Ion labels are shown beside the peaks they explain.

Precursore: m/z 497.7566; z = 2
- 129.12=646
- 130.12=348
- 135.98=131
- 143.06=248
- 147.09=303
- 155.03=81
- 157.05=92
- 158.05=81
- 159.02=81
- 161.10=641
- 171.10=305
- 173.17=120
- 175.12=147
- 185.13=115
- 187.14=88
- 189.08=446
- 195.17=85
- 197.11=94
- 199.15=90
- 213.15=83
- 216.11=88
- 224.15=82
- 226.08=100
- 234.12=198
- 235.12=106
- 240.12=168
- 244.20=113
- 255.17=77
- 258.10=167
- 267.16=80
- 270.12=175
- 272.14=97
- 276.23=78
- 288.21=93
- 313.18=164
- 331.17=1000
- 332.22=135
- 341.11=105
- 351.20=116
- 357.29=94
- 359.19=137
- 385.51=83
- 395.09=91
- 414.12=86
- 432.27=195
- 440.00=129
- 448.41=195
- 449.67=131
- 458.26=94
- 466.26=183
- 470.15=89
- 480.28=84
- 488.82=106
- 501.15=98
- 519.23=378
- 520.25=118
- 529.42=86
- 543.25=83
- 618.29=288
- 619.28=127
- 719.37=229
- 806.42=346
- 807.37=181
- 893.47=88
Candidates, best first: unidentified

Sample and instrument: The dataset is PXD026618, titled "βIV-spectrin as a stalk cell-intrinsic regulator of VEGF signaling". The origin of the sample is Mus musculus. Conditions of this sample: material: endothelial cells. MS/MS acquired on Orbitrap Fusion Lumos. Fragment m/z values are accurate only to about 0.5.